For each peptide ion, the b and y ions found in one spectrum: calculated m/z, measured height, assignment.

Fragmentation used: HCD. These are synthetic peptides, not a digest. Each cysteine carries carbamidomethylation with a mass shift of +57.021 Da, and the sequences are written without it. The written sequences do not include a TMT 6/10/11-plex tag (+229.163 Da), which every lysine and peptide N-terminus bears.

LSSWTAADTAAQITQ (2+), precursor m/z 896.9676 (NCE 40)
(147.076, 73) "y1"
(248.124, 60) "y2"
(343.254, 47) "b1"
(430.286, 21) "b2"
(517.318, 46) "b3"
(703.398, 55) "b4"
(804.445, 90) "b5"
(875.482, 100) "b6"
(946.520, 43) "b7"
(1061.547, 73) "b8"
(1162.594, 20) "b9"
(1233.631, 16) "b10"
(1304.668, 20) "b11"

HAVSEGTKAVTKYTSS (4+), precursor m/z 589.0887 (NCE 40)
(106.050, 7) "y1"
(184.118, 9) "b1++"
(193.082, 12) "y2"
(219.637, 15) "b2++"
(269.171, 11) "b3++"
(294.130, 2) "y3"
(312.687, 25) "b4++"
(367.229, 65) "b1"
(377.208, 9) "b5++"
(405.719, 7) "b6++"
(423.584, 4) "b8+++"
(438.266, 100) "b2"
(537.335, 37) "b3"
(624.367, 17) "b4"
(633.054, 20) "b12+++"
(634.872, 10) "b8++"
(670.390, 16) "b9++"
(687.408, 9) "b13+++"
(719.925, 5) "b10++"
(721.091, 4) "b14+++"
(721.935, 4) "y9++"
(753.409, 6) "b5"
(770.448, 4) "b11++"
(772.458, 4) "y10++"
(800.969, 13) "y11++"
(810.431, 3) "b6"
(814.451, 6) "y5"
(865.490, 4) "y12++"
(909.006, 8) "y13++"
(915.498, 21) "y6"
(1014.567, 3) "y7"
(1085.604, 2) "y8"

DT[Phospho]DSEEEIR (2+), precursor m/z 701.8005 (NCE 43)
(175.119, 100) "y1"
(288.203, 98) "y2"
(345.197, 40) "b1"
(417.246, 20) "y3"
(526.211, 2) "b2"
(546.288, 20) "y4"
(641.238, 5) "b3"
(675.331, 4) "y5"
(728.270, 2) "b4"
(762.363, 42) "y6"
(857.313, 3) "b5"
(877.390, 11) "y7"
(986.355, 2) "b6"

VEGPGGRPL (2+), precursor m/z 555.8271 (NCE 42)
(229.155, 100) "y2"
(327.190, 1) "y7++"
(329.239, 47) "b1"
(385.256, 3) "y3"
(441.753, 55) "b7++"
(458.281, 51) "b2"
(490.280, 3) "b8++"
(515.303, 48) "b3"
(596.352, 12) "y6"
(612.355, 2) "b4"
(653.373, 52) "y7"
(669.377, 17) "b5"
(726.398, 23) "b6"
(782.416, 22) "y8"
(882.500, 6) "b7"

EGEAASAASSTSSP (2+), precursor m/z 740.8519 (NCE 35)
(116.071, 62) "y1"
(203.103, 49) "y2"
(359.213, 6) "b1"
(545.277, 21) "b3"
(616.314, 36) "b4"
(687.351, 55) "b5"
(774.383, 68) "b6"
(845.420, 100) "b7"
(916.457, 89) "b8"
(1003.489, 62) "b9"
(1090.521, 19) "b10"
(1191.569, 11) "b11"
(1278.601, 11) "b12"

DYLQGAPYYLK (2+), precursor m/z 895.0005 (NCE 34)
(345.197, 93) "b1"
(376.276, 100) "y1"
(489.360, 35) "y2"
(508.260, 58) "b2"
(621.345, 44) "b3"
(652.423, 31) "y3"
(749.403, 41) "b4"
(806.425, 50) "b5"
(815.486, 8) "y4"
(877.462, 93) "b6"
(912.539, 93) "y5"
(983.576, 10) "y6"
(1040.598, 34) "y7"
(1137.578, 13) "b8"
(1168.656, 15) "y8"
(1281.740, 8) "y9"
(1300.641, 8) "b9"
(1413.725, 8) "b10"
(1444.804, 10) "y10"

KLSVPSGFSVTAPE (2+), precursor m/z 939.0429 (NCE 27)
(245.113, 100) "y2"
(316.150, 14) "y3"
(417.198, 3) "y4"
(564.363, 3) "b7++"
(587.428, 3) "b1"
(637.897, 12) "b8++"
(681.413, 37) "b9++"
(700.512, 3) "b2"
(730.948, 44) "b10++"
(781.471, 80) "b11++"
(787.544, 5) "b3"
(816.990, 80) "b12++"
(865.516, 2) "b13++"
(886.613, 27) "b4"
(991.473, 3) "y10"
(1070.697, 2) "b6"
(1127.719, 1) "b7"
(1274.787, 3) "b8"
(1361.819, 3) "b9"
(1460.888, 4) "b10"
(1561.935, 4) "b11"
(1632.973, 7) "b12"

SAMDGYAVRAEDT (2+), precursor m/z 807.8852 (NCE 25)
(235.092, 1) "y2"
(317.202, 4) "b1"
(388.239, 3) "b2"
(519.280, 3) "b3"
(590.803, 9) "b9++"
(634.307, 37) "b4"
(690.843, 12) "b11++"
(691.328, 7) "b5"
(748.356, 100) "b12++"
(854.392, 3) "b6"
(925.429, 4) "b7"
(981.464, 30) "y9"
(1024.497, 3) "b8"
(1096.491, 2) "y10"
(1227.531, 2) "y11"
(1298.568, 2) "y12"

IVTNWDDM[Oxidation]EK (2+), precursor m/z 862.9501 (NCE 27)
(343.254, 100) "b1"
(376.276, 48) "y1"
(442.323, 75) "b2"
(505.318, 13) "y2"
(543.370, 30) "b3"
(652.354, 56) "y3"
(657.413, 30) "b4"
(767.381, 43) "y4"
(843.493, 19) "b5"
(882.408, 18) "y5"
(958.520, 47) "b6"
(1068.487, 14) "y6"
(1073.547, 52) "b7"
(1182.530, 14) "y7"
(1220.582, 10) "b8"
(1283.578, 20) "y8"
(1349.625, 8) "b9"
(1382.646, 21) "y9"